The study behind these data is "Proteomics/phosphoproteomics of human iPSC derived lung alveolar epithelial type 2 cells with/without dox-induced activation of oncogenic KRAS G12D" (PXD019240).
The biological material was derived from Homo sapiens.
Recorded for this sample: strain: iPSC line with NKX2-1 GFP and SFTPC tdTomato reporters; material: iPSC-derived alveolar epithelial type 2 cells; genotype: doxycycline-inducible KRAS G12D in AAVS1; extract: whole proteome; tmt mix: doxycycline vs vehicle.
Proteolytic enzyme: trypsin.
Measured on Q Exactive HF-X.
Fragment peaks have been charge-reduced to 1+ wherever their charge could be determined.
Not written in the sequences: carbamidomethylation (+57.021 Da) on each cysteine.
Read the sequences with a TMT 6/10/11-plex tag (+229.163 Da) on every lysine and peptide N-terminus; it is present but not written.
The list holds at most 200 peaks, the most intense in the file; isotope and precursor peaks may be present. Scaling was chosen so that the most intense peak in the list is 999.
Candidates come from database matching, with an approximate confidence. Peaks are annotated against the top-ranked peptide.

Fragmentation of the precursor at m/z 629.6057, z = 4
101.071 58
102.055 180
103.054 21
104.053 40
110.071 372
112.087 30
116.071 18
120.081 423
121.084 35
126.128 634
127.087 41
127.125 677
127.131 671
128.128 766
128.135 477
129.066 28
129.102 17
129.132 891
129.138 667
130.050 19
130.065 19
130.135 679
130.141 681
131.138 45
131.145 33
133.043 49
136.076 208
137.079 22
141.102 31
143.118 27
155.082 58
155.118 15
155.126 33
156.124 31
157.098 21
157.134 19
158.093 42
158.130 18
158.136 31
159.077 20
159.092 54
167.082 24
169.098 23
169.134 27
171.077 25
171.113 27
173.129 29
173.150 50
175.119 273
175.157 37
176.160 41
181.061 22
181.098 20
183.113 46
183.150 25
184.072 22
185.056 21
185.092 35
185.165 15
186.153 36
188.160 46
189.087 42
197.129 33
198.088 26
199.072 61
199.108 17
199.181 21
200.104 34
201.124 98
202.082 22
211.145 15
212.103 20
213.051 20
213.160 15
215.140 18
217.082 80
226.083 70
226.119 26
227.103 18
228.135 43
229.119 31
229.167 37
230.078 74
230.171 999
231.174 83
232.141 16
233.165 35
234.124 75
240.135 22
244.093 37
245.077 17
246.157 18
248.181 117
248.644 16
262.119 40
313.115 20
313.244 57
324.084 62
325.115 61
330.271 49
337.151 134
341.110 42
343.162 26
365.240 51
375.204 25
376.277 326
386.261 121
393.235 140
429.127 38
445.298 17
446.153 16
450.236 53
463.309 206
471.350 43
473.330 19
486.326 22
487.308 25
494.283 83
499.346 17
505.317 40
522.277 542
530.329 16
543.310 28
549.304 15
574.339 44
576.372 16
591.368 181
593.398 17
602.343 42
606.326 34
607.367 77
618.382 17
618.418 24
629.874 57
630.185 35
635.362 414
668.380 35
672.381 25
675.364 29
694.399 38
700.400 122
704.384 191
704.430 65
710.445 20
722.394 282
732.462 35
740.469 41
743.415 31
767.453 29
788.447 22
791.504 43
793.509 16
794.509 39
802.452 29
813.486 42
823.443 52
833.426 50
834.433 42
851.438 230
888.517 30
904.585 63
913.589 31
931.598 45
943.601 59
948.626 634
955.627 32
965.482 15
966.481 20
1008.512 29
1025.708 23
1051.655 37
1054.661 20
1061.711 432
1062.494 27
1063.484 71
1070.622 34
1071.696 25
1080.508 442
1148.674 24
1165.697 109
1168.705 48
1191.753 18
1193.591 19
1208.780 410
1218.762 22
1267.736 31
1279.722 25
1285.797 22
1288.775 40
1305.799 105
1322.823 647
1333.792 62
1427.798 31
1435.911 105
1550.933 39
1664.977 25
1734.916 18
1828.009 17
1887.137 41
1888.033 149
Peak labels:
376.277: y(1) +K
463.309: y(2) +S
591.368: y(3) +Q
948.626: y(4) +K
1061.711: y(5) +I
1208.780: y(6) +F
1322.823: y(7) +N
1435.911: y(8) +L
1550.933: y(9) +D
1664.977: y(10) +N
393.235: b(1) +Y
522.277: b(2) +E
635.362: b(3) +L
722.394: b(4) +S
851.438: b(5) +E
965.482: b(6) +N
1080.508: b(7) +D
1193.591: b(8) +L
445.298: y(2)-18
574.339: y(3)-17
931.598: y(4)-17
1191.753: y(6)-17
1305.799: y(7)-17
767.453: y(9)-17^2+
888.517: y(11)-18^2+
704.384: b(4)-18
833.426: b(5)-18
1062.494: b(7)-18
1063.484: b(7)-17
365.240: a(1)
494.283: a(2)
607.367: a(3)
694.399: a(4)
823.443: a(5)
173.129: internal LS-28
183.113: internal LS-18
189.087: internal SE-28
199.072: internal SE-18
201.124: internal LS
202.082: internal ND-28
217.082: internal SE
226.083: internal EN-18
228.135: internal LN
229.119: internal DL
230.078: internal ND
234.124: internal NF-28
244.093: internal EN
262.119: internal NF
343.162: internal NDL
375.204: internal LNF
446.153: internal SEND
471.350: internal IK
486.326: internal KQ
618.418: internal FIK
732.462: internal NFIK
101.071: imm(Q)
102.055: imm(E)
120.081: imm(F)
136.076: imm(Y)
230.171: tag ion
126.128: tag reporter
127.125: tag reporter
127.131: tag reporter
128.128: tag reporter
128.135: tag reporter
129.132: tag reporter
129.138: tag reporter
130.135: tag reporter
130.141: tag reporter
131.138: tag reporter
131.145: tag reporter
121.084: imm(F) 13C
137.079: imm(Y) 13C
231.174: tag ion 13C
834.433: b(5)-18 13C
Matches:
  YELSENDLNFIKQSK - 0.99
Modified residues: only the fixed ones | Elemental formula: C105[13C]12H186N23[15N]3O34 | Calculated mass: 2514.3938 Da | Explained intensity: 75% | From protein: Elongation factor 2 (EEF2, P13639) | Protein positions: 79-93 | Taxon: Homo sapiens | Neutral mass: 2514.394 Da